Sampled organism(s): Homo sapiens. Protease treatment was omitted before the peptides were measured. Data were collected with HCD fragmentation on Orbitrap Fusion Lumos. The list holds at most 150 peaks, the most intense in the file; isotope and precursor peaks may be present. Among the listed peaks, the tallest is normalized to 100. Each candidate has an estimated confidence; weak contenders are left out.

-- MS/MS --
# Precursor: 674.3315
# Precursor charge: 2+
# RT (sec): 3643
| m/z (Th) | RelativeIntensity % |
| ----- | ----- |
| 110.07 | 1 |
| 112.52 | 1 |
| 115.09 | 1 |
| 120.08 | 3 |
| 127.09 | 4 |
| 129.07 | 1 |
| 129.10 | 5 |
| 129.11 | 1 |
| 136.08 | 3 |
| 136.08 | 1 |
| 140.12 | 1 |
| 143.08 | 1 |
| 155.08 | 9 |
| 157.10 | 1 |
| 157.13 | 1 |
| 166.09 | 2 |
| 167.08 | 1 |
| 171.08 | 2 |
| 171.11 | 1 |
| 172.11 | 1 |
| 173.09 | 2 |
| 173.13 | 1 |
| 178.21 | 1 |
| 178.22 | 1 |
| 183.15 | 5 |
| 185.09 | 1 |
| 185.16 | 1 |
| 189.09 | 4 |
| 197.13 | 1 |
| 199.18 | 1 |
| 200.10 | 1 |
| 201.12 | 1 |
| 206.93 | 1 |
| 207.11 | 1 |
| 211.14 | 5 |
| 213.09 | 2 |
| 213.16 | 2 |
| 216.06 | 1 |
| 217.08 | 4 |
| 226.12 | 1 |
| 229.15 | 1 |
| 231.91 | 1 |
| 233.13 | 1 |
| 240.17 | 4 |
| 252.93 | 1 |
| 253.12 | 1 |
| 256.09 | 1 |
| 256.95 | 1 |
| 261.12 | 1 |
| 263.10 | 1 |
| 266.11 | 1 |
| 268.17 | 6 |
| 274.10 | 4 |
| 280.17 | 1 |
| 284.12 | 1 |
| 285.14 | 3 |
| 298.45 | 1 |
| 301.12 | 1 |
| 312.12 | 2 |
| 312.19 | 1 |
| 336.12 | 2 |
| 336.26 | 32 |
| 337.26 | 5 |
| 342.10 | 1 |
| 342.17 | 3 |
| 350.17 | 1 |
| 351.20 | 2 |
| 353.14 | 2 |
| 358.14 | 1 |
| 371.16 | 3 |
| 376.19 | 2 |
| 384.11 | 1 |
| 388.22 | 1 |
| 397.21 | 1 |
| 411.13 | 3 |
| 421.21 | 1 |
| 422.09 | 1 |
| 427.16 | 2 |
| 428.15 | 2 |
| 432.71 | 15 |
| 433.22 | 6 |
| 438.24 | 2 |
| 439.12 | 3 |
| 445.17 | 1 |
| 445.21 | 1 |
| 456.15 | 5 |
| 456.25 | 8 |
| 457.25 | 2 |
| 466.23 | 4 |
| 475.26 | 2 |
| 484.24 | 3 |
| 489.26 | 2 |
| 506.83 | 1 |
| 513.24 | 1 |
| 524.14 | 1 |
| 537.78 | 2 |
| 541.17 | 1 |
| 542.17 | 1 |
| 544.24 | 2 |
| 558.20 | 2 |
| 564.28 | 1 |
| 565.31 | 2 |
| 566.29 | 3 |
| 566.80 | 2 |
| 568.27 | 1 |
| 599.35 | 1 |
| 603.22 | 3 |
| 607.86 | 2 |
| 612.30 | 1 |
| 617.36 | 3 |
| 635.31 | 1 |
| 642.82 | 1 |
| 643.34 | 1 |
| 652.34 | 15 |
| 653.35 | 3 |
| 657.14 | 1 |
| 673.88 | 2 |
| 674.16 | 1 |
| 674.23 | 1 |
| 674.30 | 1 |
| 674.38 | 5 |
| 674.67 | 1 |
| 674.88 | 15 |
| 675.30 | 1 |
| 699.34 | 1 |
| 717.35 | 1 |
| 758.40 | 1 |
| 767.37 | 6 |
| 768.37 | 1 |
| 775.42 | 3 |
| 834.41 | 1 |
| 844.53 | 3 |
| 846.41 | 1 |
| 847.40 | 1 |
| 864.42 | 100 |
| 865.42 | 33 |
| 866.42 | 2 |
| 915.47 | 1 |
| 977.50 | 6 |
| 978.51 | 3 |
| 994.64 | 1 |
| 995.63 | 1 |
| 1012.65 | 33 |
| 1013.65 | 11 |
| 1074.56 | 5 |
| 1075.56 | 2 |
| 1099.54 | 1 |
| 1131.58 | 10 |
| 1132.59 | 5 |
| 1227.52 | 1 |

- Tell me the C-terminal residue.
  Phenylalanine, F.

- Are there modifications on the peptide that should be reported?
  Nope.

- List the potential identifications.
  SEGPLPDSGRVSF
Confidence: 99%

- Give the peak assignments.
  m/z 166.09: y1
m/z 253.12: y2
m/z 565.31: y5
m/z 652.34: y6
m/z 767.37: y7
m/z 864.42: y8
m/z 432.71: y8^2+
m/z 977.50: y9
m/z 489.26: y9^2+
m/z 1074.56: y10
m/z 537.78: y10^2+
m/z 1131.58: y11
m/z 566.29: y11^2+
m/z 217.08: b2
m/z 274.10: b3
m/z 371.16: b4
m/z 484.24: b5
m/z 635.31: y6-17
m/z 846.41: y8-18
m/z 256.09: b3-18
m/z 353.14: b4-18
m/z 466.23: b5-18
m/z 189.09: a2
m/z 456.25: a5
m/z 127.09: int GP-28
m/z 155.08: int GP
m/z 183.15: int PL-28
m/z 185.09: int PD-28
m/z 211.14: int PL
m/z 213.09: int PD
m/z 266.11: int EGP-18
m/z 268.17: int GPL
m/z 284.12: int EGP
m/z 397.21: int EGPL
m/z 513.24: int PDSGR
m/z 120.08: F immonium
m/z 433.22: y8^2+ M+1
m/z 457.25: a5 M+1
m/z 566.80: y11^2+ M+1
m/z 653.35: y6 M+1
m/z 768.37: y7 M+1
m/z 865.42: y8 M+1
m/z 866.42: y8 M+2
m/z 978.51: y9 M+1
m/z 1075.56: y10 M+1
m/z 1132.59: y11 M+1

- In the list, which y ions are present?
  y1, y2, y5, y6, y7, y8, y9, y10 and y11.